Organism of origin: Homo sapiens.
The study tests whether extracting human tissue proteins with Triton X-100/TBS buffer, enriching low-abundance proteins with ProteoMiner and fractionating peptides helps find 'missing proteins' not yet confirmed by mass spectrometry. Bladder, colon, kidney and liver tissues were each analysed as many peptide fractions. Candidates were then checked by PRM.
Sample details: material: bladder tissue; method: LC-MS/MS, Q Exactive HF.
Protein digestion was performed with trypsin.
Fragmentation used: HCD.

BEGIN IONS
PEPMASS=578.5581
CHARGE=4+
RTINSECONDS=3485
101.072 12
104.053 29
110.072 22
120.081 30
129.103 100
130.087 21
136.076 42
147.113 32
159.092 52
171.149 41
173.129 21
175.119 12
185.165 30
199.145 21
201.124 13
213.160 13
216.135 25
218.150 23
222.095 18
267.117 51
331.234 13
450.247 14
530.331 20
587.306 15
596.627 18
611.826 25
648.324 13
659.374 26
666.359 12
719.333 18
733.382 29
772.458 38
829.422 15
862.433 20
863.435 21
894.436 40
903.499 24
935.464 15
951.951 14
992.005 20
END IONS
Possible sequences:
1. ISKLEQEKEHWMLEAQLAK	very high, 99%
Modified residues: none | Molecular formula: C103H167N27O31S | Precursor mass error: -0.4 ppm | Cleavages seen: 12 of 18 | Organism: Homo sapiens | Residues whose order the peaks leave open: E5-H10, A15-Q16
Peak assignments: 147.113 (y1), 218.150 (y2), 331.234 (y3), 530.331 (y5), 659.374 (y6), 772.458 (y7), 903.499 (y8), 935.464 (y15^2+), 992.005 (y16^2+), 733.382 (y18^3+), 201.124 (b2), 611.826 (b10^2+), 129.103 (y1-H2O), 130.087 (y1-NH3), 862.433 (y14-NH3^2+), 173.129 (a2), 216.135 (internal SK), 101.072 (immonium Q), 104.053 (immonium M), 110.072 (immonium H), 159.092 (immonium W)